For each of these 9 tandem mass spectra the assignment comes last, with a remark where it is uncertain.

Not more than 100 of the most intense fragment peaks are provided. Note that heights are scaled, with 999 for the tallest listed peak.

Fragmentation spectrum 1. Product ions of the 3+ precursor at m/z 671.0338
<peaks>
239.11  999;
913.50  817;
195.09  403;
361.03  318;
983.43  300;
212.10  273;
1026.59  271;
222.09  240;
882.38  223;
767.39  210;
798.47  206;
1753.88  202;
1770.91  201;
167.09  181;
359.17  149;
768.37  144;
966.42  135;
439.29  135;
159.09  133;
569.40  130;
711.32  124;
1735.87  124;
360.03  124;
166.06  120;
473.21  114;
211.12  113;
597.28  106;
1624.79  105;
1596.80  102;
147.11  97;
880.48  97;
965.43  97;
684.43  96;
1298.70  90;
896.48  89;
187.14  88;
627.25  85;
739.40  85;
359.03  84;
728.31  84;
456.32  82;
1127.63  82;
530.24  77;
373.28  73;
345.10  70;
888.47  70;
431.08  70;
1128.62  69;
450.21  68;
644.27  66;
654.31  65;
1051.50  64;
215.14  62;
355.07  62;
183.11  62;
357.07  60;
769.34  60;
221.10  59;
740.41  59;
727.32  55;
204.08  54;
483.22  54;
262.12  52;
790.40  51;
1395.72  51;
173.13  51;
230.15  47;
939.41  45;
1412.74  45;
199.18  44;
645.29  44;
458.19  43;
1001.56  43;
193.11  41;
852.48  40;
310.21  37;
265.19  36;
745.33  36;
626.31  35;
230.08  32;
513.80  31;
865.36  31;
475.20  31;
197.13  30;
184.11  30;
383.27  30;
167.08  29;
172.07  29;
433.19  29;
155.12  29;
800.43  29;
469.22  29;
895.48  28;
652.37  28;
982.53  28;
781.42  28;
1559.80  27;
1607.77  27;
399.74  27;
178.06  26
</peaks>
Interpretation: none found

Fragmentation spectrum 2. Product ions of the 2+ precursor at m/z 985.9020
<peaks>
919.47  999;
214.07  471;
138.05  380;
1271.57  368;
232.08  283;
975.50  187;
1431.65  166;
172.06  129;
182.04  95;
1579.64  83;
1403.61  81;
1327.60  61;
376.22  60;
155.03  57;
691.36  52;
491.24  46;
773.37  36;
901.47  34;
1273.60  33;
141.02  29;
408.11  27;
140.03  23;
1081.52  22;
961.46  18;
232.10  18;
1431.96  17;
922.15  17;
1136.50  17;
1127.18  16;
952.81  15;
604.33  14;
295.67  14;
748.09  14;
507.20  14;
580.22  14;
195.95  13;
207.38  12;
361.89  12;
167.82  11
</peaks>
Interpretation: unidentified

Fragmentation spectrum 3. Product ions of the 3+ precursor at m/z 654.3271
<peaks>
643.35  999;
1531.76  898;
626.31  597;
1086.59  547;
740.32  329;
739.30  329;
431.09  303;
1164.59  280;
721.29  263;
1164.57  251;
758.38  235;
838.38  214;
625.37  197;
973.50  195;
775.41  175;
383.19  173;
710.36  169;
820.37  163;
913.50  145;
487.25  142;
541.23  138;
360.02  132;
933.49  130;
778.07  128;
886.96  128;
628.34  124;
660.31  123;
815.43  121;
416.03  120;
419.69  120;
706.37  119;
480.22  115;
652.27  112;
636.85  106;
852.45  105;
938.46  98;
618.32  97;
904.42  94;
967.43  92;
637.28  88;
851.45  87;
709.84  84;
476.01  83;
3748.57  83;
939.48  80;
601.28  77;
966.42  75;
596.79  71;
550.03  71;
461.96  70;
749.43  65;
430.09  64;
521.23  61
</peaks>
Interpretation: unassigned

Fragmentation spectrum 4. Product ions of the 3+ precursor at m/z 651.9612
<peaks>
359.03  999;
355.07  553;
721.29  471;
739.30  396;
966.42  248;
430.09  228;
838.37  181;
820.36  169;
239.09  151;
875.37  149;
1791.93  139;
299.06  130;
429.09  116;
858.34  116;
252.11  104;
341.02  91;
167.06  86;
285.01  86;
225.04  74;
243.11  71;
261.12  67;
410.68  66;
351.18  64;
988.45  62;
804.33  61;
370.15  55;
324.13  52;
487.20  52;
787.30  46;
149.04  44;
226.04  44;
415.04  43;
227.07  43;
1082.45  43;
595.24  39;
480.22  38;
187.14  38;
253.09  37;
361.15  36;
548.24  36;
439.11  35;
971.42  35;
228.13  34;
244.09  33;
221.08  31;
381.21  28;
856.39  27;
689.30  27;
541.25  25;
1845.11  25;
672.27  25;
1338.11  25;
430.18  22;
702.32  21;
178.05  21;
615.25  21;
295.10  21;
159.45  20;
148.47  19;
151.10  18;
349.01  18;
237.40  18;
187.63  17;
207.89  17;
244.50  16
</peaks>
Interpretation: GHEMHFLNIKEC[+58.0055]YM[+15.9949]K
Probability correct: 90%
Could also be: none found
Peak assignments:
* 324.13 = b3
* 361.15 = b6-H2O 2+
* 370.15 = b6 2+
* 721.29 = b6-H2O
* 739.30 = b6
* 858.34 = y6-NH3
* 875.37 = y6
* 966.42 = b8
* 971.42 = y7-NH3
* 988.45 = y7

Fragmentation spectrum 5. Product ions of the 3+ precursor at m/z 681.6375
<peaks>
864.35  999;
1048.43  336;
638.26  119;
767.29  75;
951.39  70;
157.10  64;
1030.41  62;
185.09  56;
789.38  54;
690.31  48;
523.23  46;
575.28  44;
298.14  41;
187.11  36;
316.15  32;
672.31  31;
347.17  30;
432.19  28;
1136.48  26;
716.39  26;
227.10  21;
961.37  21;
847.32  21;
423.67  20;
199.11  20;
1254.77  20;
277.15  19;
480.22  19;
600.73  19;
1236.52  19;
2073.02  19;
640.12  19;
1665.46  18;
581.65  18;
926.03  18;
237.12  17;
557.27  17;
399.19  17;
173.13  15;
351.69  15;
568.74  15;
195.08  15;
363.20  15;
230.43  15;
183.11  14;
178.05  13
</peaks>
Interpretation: AGTYTVDVTSPSPENC[+58.0055]TSR
Probability correct: 90%
Could also be: none found
Taxon: Flavobacterium johnsoniae
Peak assignments:
* 157.10 = internal SP-CO
* 185.09 = internal SP
* 199.11 = internal PE-CO
* 227.10 = internal PE
* 298.14 = internal TVD-H2O
* 316.15 = internal TVD
* 363.20 = y3
* 423.67 = y7-H2O 2+
* 575.28 = b6-H2O
* 638.26 = y5
* 690.31 = b7-H2O
* 767.29 = y6
* 789.38 = b8-H2O
* 847.32 = y7-NH3
* 864.35 = y7
* 951.39 = y8
* 1030.41 = y9-H2O
* 1048.43 = y9
* 1236.52 = y11

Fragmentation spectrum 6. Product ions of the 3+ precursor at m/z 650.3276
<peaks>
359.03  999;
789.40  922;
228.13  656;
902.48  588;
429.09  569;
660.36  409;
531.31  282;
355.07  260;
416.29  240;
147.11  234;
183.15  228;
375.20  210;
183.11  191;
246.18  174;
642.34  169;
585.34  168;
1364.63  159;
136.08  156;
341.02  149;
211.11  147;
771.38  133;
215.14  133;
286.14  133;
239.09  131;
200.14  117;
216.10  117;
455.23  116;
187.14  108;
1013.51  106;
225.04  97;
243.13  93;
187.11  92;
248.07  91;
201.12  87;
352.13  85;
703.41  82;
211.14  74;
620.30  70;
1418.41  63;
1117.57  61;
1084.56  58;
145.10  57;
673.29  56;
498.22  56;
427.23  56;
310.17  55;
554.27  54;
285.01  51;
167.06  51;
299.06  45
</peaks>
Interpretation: LNFPISC[+58.0055]SQIEENGIVK
Probability correct: 90%
Could also be: none found
Peak assignments:
* 147.11 = y1
* 200.14 = a2
* 211.11 = b2-NH3
* 228.13 = b2
* 246.18 = y2
* 375.20 = b3
* 416.29 = y4
* 455.23 = b4-NH3
* 585.34 = b5
* 642.34 = y6-NH3
* 771.38 = y7-NH3
* 1364.63 = y12

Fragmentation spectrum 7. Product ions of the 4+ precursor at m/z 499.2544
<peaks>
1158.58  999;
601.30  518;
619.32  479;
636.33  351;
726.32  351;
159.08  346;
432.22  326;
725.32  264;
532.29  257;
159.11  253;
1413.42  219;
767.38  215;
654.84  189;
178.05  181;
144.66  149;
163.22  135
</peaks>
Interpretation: no confident match

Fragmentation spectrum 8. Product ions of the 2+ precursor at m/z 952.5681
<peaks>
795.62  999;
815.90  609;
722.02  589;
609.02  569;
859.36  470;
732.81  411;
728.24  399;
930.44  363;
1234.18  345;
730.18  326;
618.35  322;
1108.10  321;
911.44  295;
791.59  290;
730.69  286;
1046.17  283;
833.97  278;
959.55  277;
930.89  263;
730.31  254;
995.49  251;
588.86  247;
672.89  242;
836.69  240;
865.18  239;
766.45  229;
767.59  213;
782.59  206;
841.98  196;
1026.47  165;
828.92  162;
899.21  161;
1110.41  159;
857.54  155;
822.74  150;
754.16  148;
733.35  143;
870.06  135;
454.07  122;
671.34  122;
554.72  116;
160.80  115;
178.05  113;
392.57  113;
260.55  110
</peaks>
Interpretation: no confident match

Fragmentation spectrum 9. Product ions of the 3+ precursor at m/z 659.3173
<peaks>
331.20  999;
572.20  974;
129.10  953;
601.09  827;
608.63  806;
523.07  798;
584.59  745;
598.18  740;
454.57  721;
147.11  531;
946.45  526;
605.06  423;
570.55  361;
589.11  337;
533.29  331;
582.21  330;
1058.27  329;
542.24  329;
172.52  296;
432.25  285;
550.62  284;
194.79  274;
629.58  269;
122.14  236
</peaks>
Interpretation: not identified

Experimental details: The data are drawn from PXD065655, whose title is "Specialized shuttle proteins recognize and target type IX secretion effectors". The sample was taken from Flavobacterium johnsoniae. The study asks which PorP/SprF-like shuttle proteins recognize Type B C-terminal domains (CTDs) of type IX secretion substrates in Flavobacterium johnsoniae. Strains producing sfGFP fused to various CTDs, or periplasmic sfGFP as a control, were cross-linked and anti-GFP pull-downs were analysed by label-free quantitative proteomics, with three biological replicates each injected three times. The proteins had been digested by trypsin. Spectra were acquired on Q Exactive Plus. Fragment m/z values are singly charged equivalents where a charge could be assigned, and as recorded otherwise.